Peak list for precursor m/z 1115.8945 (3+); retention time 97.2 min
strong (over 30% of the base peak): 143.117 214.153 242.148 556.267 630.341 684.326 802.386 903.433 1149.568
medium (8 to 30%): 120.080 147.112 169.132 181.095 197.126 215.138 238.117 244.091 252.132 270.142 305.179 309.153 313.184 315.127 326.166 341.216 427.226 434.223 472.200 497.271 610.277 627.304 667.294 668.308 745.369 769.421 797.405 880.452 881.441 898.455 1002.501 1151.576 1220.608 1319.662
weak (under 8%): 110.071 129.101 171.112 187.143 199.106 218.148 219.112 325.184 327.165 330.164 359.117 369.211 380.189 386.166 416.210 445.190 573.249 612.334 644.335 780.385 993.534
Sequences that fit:
* [+57.0215]-IAANEAGITLDDQLFAGPTAVAFVTGDPVESAK (prob. 90%)
Modifications: carbamidomethylation on the N-terminus; Chemical formula: C148H233N37O51; Calculated monoisotopic mass: 3344.6776 Da; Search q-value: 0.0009; Source protein: Large ribosomal subunit protein uL10 (rplJ, P41103); Taxon: Streptomyces coelicolor; Neutral mass: 3344.662 Da
Marked peaks: 147.112 -> y1 | 218.148 -> y2 | 305.179 -> y3 | 434.223 -> y4 | 630.341 -> y6 | 745.369 -> y7 | 802.386 -> y8 | 903.433 -> y9 | 1002.501 -> y10 | 1149.568 -> y11 | 1220.608 -> y12 | 1319.662 -> y13 | 171.112 -> b1 | 242.148 -> b2 | 313.184 -> b3 | 427.226 -> b4 | 556.267 -> b5 | 627.304 -> b6 | 684.326 -> b7 | 797.405 -> b8 | 898.455 -> b9 | 129.101 -> y1-H2O | 416.210 -> y4-H2O | 612.334 -> y6-H2O | 610.277 -> b6-NH3 | 667.294 -> b7-NH3 | 780.385 -> b8-NH3 | 880.452 -> b9-H2O | 993.534 -> b10-H2O | 143.117 -> a1 | 214.153 -> a2 | 169.132 -> int(PV-CO) | 181.095 -> int(PT-H2O) | 187.143 -> int(IT-CO) | 197.126 -> int(PV) | 199.106 -> int(PT) | 215.138 -> int(IT) | 219.112 -> int(FA) | 244.091 -> int(NE) | 252.132 -> int(PTA-H2O) | 270.142 -> int(PTA) | 315.127 -> int(ANE) | 326.166 -> int(PVE) | 327.165 -> int(AGPT) | 330.164 -> int(TLD) | 359.117 -> int(DDQ) | 369.211 -> int(PTAV) | 386.166 -> int(AANE) | 445.190 -> int(TLDD) | 472.200 -> int(LDDQ) | 120.080 -> imm. F

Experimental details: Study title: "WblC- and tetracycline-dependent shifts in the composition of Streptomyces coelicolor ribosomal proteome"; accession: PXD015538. The sample comes from Streptomyces coelicolor A3(2). Sample details: strain: A3(2); material: 70S ribosome fraction; genotype: wblC deletion mutant; treatment: tetracycline; dose: 0.25 µg/ml; time: 2 h. Enzymatic digestion was performed using trypsin. The spectra come from Q Exactive, and fragmentation was by HCD.